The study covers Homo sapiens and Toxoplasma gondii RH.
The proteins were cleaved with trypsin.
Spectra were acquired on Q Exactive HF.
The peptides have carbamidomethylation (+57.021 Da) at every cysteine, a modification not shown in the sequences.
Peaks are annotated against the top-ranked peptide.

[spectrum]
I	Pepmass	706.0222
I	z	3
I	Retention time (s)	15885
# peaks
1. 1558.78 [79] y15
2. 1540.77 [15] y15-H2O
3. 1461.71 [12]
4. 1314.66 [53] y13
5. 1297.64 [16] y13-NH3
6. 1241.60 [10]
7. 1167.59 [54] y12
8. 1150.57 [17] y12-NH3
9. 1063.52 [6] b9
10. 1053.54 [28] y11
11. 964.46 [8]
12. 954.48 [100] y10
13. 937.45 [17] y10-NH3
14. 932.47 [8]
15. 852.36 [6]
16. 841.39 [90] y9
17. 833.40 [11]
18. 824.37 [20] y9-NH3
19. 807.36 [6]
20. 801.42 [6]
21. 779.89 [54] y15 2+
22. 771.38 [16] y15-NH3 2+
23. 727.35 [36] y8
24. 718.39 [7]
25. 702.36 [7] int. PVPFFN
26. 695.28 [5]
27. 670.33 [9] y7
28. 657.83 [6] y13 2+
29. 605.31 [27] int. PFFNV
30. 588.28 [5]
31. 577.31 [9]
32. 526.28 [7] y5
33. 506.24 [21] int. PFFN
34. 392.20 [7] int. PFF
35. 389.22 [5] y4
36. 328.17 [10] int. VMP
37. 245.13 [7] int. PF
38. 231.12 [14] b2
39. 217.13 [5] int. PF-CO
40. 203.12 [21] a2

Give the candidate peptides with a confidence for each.
MVMPVPFFNVINGGSHAGNK
Match confidence: 99%

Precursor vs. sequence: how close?
That is an error of +2.5 ppm, since the calculated m/z is 706.0204.

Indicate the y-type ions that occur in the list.
y4, y5, y7, y8, y9, y10, y11, y12, y13 and y15.

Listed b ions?
b2 and b9.